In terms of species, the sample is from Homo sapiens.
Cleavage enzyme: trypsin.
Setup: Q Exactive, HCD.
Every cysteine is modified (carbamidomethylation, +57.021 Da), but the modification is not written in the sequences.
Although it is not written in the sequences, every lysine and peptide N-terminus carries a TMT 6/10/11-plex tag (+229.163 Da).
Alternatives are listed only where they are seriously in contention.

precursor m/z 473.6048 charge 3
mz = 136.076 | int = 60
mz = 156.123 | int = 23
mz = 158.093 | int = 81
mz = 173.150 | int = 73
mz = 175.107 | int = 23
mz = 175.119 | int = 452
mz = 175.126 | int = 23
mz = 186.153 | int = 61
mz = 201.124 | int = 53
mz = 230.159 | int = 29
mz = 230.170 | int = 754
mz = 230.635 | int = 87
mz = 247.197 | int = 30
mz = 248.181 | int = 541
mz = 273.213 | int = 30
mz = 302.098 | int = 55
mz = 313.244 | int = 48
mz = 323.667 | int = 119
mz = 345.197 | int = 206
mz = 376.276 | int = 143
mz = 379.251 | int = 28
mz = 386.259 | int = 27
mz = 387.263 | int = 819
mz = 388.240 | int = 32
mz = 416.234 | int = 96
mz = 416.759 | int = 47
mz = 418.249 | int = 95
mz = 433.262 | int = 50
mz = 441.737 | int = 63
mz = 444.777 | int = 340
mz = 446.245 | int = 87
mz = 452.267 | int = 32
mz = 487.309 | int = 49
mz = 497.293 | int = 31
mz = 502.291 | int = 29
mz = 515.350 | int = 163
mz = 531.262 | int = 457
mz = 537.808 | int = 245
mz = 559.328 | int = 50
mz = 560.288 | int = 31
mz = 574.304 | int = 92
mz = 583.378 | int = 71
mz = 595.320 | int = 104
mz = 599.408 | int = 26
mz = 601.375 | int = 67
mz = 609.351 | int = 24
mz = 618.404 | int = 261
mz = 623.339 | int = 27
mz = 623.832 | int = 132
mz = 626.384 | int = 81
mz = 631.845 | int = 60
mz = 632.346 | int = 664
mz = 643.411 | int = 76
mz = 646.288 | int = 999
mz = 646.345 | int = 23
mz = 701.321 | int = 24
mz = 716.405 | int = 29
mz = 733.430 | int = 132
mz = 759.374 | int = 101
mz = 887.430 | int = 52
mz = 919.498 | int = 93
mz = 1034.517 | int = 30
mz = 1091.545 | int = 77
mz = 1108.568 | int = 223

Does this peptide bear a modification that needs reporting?
None to report.

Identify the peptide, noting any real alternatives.
DADDLQKR
Confidence: secure
Alternatives: none found

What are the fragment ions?
158.093: y1-NH3
175.119: y1
230.170: whole tag
302.098: int ADD
345.197: b1
387.263: y4++
388.240: a2
416.234: b2
444.777: y5++
502.291: y6++
515.350: y2-NH3
531.262: b3
537.808: y7++
599.408: int LQK
643.411: y3-NH3
646.288: b4
759.374: b5
887.430: b6

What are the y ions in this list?
y1, y4, y5, y6 and y7.

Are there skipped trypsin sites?
The missed-cleavage count is 1, with no cut after K7.

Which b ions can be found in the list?
b1, b2, b3, b4, b5 and b6.